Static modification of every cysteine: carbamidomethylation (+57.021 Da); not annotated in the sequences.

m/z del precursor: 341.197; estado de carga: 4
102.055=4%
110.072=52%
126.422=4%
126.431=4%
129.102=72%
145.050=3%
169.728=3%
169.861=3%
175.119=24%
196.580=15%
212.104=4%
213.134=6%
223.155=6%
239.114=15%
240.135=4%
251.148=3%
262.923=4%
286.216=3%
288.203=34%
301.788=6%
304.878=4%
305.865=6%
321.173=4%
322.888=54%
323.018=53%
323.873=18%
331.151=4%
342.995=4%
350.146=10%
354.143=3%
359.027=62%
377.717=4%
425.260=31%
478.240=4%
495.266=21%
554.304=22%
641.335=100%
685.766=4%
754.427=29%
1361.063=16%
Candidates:
1. LKQTHISEHIR (99%)
Chemical formula: C59H100N20O17
Monoisotopic mass: 1360.7575 Da
Backbone bonds with an ion: 6 of 10
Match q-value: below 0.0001
Protein match: HECT-type E3 ubiquitin transferase (SMACR_06263, A0A8S8ZDN5)
Precursor neutral mass: 1360.759 Da
Labelled peaks: 102.06: Imm-E; 110.07: Imm-H; 175.12: y_1; 213.13: y_3++; 223.16: HI-CO internal; 239.11: TH internal; 251.15: HI internal; 288.20: y_2; 321.17: y_5++; 354.14: SEH internal; 377.72: y_6++; 425.26: y_3; 495.27: KQTH internal; 554.30: y_4; 641.34: y_5; 754.43: y_6

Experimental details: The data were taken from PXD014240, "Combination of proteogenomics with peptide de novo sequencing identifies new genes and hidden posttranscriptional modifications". The sample derives from Sordaria macrospora. Sample conditions: strain: R19027 (wild type); genotype: wild type; genome: PRJNA391581; material: mycelium; time: 7 days; medium: BMM liquid medium; method: trypsin digestion, pH 8. Enzymatic digestion was performed using trypsin.